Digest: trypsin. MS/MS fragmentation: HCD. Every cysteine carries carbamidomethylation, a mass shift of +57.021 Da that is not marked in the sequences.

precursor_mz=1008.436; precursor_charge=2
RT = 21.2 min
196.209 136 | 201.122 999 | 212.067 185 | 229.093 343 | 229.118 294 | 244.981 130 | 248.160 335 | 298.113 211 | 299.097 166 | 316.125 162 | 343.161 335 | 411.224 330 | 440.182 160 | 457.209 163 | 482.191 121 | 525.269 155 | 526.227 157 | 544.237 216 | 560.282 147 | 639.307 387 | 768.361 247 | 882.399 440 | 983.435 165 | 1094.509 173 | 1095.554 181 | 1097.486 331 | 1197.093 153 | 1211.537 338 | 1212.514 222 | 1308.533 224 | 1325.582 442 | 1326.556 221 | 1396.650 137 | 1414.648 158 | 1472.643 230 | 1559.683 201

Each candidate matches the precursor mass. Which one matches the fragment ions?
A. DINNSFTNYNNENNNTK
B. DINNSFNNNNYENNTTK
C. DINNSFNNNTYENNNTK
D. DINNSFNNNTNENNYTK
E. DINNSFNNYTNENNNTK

(D)
How many b and y ions does each candidate match? 8 for A, 11 for B, 12 for C, 16 for D and 10 for E.

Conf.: confident, 99%
Annotation:
201.122	a2
229.093	internal NN
229.118	b2
248.160	y2
298.113	internal NNS-H2O
316.125	internal NNS
343.161	b3
411.224	y3
440.182	b4-NH3
457.209	b4
525.269	y4
526.227	b5-H2O
544.237	b5
639.307	y5
768.361	y6
882.399	y7
983.435	y8
1097.486	y9
1211.537	y10
1308.533	y11-NH3
1325.582	y11
1472.643	y12
1559.683	y13